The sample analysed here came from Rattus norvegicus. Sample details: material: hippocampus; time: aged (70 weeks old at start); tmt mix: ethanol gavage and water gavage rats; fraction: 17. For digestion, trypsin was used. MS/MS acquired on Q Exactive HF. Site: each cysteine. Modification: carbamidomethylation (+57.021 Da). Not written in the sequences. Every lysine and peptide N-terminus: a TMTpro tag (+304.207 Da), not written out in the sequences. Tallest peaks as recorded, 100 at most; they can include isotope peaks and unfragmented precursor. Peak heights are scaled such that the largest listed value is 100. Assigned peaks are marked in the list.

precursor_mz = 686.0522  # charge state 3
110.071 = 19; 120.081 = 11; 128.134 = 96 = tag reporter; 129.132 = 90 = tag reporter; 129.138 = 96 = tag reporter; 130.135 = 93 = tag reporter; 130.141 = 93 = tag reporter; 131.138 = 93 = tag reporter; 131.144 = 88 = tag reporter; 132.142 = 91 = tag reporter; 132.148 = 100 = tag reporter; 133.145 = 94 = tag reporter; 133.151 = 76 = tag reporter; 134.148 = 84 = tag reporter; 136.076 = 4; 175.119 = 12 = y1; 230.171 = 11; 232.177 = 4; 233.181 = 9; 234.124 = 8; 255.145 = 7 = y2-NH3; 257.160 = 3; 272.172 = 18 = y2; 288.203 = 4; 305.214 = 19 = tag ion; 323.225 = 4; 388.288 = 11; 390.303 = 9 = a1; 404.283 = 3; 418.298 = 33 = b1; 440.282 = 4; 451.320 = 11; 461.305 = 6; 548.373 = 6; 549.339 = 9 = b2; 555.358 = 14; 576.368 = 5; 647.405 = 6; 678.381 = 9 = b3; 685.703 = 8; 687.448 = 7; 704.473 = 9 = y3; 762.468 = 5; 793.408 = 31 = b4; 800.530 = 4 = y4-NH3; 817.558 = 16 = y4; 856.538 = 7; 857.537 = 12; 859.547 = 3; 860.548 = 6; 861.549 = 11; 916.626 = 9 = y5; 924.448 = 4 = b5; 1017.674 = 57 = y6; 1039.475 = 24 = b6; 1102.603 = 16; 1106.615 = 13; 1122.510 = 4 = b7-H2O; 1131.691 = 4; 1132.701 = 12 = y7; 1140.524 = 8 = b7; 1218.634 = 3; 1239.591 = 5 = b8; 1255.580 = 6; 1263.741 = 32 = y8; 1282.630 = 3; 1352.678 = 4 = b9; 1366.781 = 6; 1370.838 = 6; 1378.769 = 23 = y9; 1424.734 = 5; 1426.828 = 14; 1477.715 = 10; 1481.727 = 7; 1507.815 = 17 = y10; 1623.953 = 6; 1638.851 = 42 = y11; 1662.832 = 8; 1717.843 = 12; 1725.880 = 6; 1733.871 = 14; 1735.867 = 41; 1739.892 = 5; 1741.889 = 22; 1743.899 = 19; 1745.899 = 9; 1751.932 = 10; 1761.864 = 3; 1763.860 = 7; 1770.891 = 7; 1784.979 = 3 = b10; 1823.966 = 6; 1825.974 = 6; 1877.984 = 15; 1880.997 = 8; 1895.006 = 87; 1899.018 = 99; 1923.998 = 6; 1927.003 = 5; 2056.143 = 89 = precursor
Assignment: LMEDMDTVIKPR
Confidence: near certain
Modified residues: only the fixed ones | Formula: C77[13C]14H156N18[15N]4O26S2 | Calculated monoisotopic mass: 2055.1354 Da | Precursor error: -0.3 ppm | Share of listed intensity explained: 70% | Bonds covered: 11 of 11 | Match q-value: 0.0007 | From protein: Calmodulin-regulated spectrin-associated protein 2 (Camsap2, D4AEC2) | Protein's organism: Rattus norvegicus | Measured neutral mass: 2055.135 Da | Stretches of unproven order: none